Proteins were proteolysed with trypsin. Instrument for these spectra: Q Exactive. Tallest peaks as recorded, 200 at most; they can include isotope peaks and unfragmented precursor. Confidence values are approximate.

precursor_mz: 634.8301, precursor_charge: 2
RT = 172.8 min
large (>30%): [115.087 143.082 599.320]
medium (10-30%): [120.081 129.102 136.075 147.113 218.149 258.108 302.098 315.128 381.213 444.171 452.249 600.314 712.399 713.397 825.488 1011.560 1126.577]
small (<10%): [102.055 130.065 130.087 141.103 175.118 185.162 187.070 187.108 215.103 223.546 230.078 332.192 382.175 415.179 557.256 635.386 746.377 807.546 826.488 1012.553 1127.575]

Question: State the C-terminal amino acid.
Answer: Lysine [K].

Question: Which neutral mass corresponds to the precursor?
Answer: That works out to 1267.646 Da: (m/z − 1.00728) × 2.

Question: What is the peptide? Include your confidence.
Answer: (+43.01)-VDGELIFAYAK 90%

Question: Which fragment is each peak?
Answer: 102.055: immonium E, 115.087: a1, 120.081: immonium F, 129.102: y1-H2O, 130.087: y1-NH3, 136.075: immonium Y, 143.082: b1, 147.113: y1, 187.070: internal GE, 218.149: y2, 258.108: b2, 302.098: internal DGE, 315.128: b3, 381.213: y3, 382.175: internal FAY, 415.179: internal DGEL, 444.171: b4, 452.249: y4, 557.256: b5, 599.320: y5, 712.399: y6, 713.397: y6 isotope, 825.488: y7, 826.488: y7 isotope, 1126.577: y10, 1127.575: y10 isotope